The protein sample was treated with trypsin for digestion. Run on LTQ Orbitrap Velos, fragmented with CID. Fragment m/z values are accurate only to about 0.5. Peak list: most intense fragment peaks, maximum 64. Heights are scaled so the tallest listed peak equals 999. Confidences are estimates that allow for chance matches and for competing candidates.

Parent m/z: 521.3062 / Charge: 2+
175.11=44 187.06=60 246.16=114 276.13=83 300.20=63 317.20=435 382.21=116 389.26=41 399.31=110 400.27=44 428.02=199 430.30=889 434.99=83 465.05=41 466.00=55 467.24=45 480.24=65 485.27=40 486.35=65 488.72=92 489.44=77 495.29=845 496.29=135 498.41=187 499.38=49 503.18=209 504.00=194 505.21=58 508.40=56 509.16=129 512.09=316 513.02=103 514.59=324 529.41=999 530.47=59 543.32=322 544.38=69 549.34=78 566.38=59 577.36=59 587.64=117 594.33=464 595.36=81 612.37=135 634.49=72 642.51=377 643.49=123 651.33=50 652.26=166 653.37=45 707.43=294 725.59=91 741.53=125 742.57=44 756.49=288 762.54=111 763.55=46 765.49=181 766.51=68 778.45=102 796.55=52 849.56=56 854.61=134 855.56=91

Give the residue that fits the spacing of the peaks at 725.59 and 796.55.
Gap 70.96: alanine (A), residue mass 71.04.

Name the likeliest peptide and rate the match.
EGVNLVIAAR 0.99

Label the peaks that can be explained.
529.41: y5+
430.30: y4+
495.29: b5-H2O+
594.33: b6-H2O+
317.20: y3+
642.51: y6+
512.09: precursor-H2O++
707.43: b7-H2O+
756.49: y7+
612.37: b6+
643.49: y6+ iso1
382.21: b4-H2O+
246.16: y2+
778.45: b8-H2O+
855.56: y8+
725.59: b7+
300.20: y3-NH3+
187.06: b2+
530.47: y5+ iso1
849.56: b9-H2O+
796.55: b8+
175.11: y1+
485.27: a5+

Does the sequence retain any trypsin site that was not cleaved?
None.

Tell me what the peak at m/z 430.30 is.
m/z 430.30 is due to y4+, that is, the last 4 residues (IAAR), charge 1+.

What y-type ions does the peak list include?
y1, y2, y3, y4, y5, y6, y7 and y8.

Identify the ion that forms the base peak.
m/z 529.41: y5+, the last 5 residues (VIAAR), charge 1+.